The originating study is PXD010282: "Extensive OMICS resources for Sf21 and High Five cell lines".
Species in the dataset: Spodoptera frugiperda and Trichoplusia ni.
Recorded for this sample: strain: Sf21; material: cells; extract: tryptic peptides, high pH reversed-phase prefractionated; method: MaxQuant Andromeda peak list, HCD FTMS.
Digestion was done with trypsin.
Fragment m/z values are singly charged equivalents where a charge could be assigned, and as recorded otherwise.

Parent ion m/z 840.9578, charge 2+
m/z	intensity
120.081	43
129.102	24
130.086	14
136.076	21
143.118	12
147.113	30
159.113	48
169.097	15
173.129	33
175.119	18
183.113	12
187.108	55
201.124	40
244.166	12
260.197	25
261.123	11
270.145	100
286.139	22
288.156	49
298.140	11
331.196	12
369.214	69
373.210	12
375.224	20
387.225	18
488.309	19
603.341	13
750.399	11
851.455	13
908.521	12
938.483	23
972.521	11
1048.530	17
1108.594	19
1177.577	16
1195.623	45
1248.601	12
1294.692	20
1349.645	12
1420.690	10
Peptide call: SVTVVSGLSTFDIDLK
Confidence: very strong
Matched intensity: 77% | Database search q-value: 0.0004 | Neutral mass: 1679.901 Da
Interpreted peaks: 147.113 -> y1; 260.197 -> y2; 375.224 -> y3; 488.309 -> y4; 603.341 -> y5; 750.399 -> y6; 851.455 -> y7; 938.483 -> y8; 1108.594 -> y10; 1195.623 -> y11; 1294.692 -> y12; 187.108 -> b2; 288.156 -> b3; 387.225 -> b4; 129.102 -> y1-H2O; 130.086 -> y1-NH3; 169.097 -> b2-H2O; 270.145 -> b3-H2O; 369.214 -> b4-H2O; 159.113 -> a2; 173.129 -> VT-CO internal; 183.113 -> VT-H2O internal; 201.124 -> VT internal; 120.081 -> imm(F)